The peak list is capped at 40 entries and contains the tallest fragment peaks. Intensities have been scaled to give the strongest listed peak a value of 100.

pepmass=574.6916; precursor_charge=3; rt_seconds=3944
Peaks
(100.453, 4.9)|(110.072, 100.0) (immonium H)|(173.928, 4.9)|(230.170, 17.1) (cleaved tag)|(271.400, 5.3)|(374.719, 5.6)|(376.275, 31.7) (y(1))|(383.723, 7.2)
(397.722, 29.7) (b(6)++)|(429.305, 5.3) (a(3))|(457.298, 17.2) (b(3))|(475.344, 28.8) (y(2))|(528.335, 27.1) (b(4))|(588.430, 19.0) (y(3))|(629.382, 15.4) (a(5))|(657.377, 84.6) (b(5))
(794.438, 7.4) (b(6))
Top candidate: (tmt)-GGIAEHVLQIVK(tmt)
Certainty: 0.99
Also possible: none found
Modified residues: a TMT 6/10/11-plex tag on the N-terminus and a TMT 6/10/11-plex tag on K12 | Calculated mass: 1721.0605 Da | Error: -4.4 ppm | Matched intensity: 93% | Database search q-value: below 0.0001 | Source protein: Uncharacterized protein si:ch211-14a17.10 isoform X1 (si:ch211-14a17.10, A0AC58HQF3) | Position in protein: 199-210 | Residues the ladder does not order: G1-I3, V7-Q9

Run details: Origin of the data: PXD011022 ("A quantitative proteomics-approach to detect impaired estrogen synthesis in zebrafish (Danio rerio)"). Sample: Danio rerio. Conditions of this sample: material: testis; time: 21 days exposure. Protease for the digest: trypsin. The experiment used Q Exactive as its mass spectrometer.